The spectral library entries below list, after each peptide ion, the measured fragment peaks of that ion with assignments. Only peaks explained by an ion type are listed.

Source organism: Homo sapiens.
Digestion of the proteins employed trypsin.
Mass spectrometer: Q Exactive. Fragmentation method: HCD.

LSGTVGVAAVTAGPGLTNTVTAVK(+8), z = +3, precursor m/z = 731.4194
137.117 = 32.2 y1-H2O
155.128 = 60.6 y1
173.129 = 33.2 a2
183.113 = 28.1 b2-H2O
201.124 = 41.4 b2
212.104 = 29.6 internal GPG
228.134 = 71.2 internal GVA
230.113 = 17.5 internal TAG
240.136 = 23.8 b3-H2O
254.196 = 15.5 y2
258.146 = 21.4 b3
268.166 = 17.8 internal PGL
299.171 = 19.6 internal GVAA
325.188 = 22.6 internal GPGL
325.231 = 20.4 y3
327.166 = 28.5 internal TAGP
341.181 = 12.7 b4-H2O
343.198 = 18.8 internal AAVT
359.191 = 13.9 b4
426.280 = 35.1 y4
440.251 = 27.3 b5-H2O
483.257 = 16.3 internal PGLTN
545.820 = 14.9 y11-H2O²⁺
554.826 = 100.0 y11²⁺
583.335 = 21.9 y12²⁺
596.345 = 24.0 b7-H2O
667.375 = 18.8 b8-H2O
685.383 = 13.8 b8
723.424 = 21.9 y7-NH3
738.408 = 28.4 b9-H2O
740.426 = 29.5 y7
756.421 = 20.9 b9
841.489 = 97.1 y8
938.529 = 17.8 b11-H2O
1011.573 = 40.1 y10
1108.646 = 96.0 y11
1165.676 = 65.8 y12
1236.681 = 34.3 y13
1337.749 = 16.9 y14
Match probability: 99%

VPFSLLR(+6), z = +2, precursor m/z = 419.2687
120.081 = 20.1 immonium F
164.113 = 3.1 y1-NH3
169.134 = 17.0 a2
173.128 = 1.1 internal SL-CO
181.139 = 17.2 y1
197.129 = 9.6 b2
201.124 = 1.9 internal SL
207.113 = 2.0 internal FS-CO
217.134 = 40.1 internal PF-CO
235.107 = 1.3 internal FS
245.129 = 14.6 internal PF
277.197 = 4.5 y2-NH3
294.223 = 4.5 y2
314.150 = 1.2 internal PFS-H2O
330.180 = 3.3 internal FSL-H2O
332.158 = 4.1 internal PFS
344.195 = 1.4 b3
348.190 = 1.5 internal FSL
360.728 = 9.1 y6-H2O²⁺
369.734 = 77.1 y6²⁺
390.281 = 1.2 y3-NH3
407.308 = 7.5 y3
445.244 = 2.2 internal PFSL
476.330 = 1.9 y4-H2O
494.340 = 82.4 y4
623.399 = 5.1 y5-H2O
624.386 = 1.6 y5-NH3
641.408 = 100.0 y5
721.430 = 1.8 y6-NH3
738.461 = 39.5 y6
Match probability: 99%

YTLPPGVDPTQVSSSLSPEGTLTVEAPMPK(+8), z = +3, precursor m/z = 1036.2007
136.076 = 13.6 immonium Y
155.128 = 9.0 y1
157.098 = 9.1 internal GV
173.129 = 8.2 internal SL-CO
199.108 = 12.6 internal PT
201.124 = 11.7 internal SL
227.103 = 8.4 internal PE
228.134 = 6.6 internal QV
234.170 = 9.6 y2-H2O
247.108 = 30.0 b2-H2O
252.181 = 46.8 y2
265.119 = 9.8 b2
284.125 = 7.9 internal PEG
314.134 = 7.9 internal DPT
360.192 = 38.0 b3-H2O
385.170 = 11.2 internal PEGT
466.233 = 46.2 internal PPGVD
480.280 = 31.4 y4
551.308 = 27.6 y5
680.352 = 35.0 y6
689.359 = 30.4 y13²⁺
728.390 = 29.5 b7
732.874 = 21.3 y14²⁺
779.415 = 16.3 y7
843.424 = 13.6 b8
863.459 = 8.0 y8-NH3
880.472 = 32.3 y8
1151.601 = 25.1 y11
1169.562 = 20.8 b11
1268.658 = 15.5 b12
1280.668 = 10.6 y12
1359.706 = 11.3 y13-H2O
1360.675 = 12.2 y13-NH3
1377.721 = 100.0 y13
1464.760 = 35.8 y14
Match probability: 99%

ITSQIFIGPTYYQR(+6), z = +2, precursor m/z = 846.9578
101.071 = 16.7 immonium Q
120.081 = 11.3 immonium F
181.139 = 13.1 y1
187.143 = 12.5 a2
197.129 = 6.7 b2-H2O
215.140 = 16.8 b2
216.099 = 31.1 internal SQ
261.158 = 7.0 internal IF
284.161 = 6.3 b3-H2O
299.134 = 5.8 internal TSQ-H2O
311.170 = 7.8 internal SQI-H2O
317.146 = 12.1 internal TSQ
329.183 = 9.7 internal SQI
412.218 = 8.6 b4-H2O
430.230 = 18.6 b4
543.312 = 8.7 b5
690.374 = 7.1 b6
833.426 = 30.2 y6
873.414 = 6.0 y7-NH3
890.447 = 100.0 y7
1003.532 = 41.3 y8
1150.599 = 79.2 y9
1263.688 = 20.7 y10
1478.766 = 6.6 y12
1479.761 = 6.9 y12 iso1
Match probability: 99%

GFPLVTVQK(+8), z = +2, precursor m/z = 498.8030
101.072 = 7.1 immonium Q
120.081 = 86.7 immonium F
137.117 = 13.1 y1-H2O
155.127 = 15.6 y1
173.129 = 100.0 internal VT-CO
177.103 = 83.3 a2
183.150 = 61.5 internal PL-CO
201.124 = 26.0 internal VT
205.098 = 9.7 b2
211.145 = 43.8 internal PL
265.177 = 6.3 y2-H2O
266.160 = 10.8 y2-NH3
283.186 = 15.4 y2
310.214 = 14.5 internal PLV
382.255 = 13.1 y3
388.242 = 5.2 y7-NH3²⁺
396.758 = 88.1 y7²⁺
411.260 = 11.0 internal PLVT
483.302 = 30.3 y4
510.330 = 4.8 internal PLVTV
582.371 = 67.3 y5
695.454 = 36.8 y6
792.512 = 35.0 y7
Match probability: 99%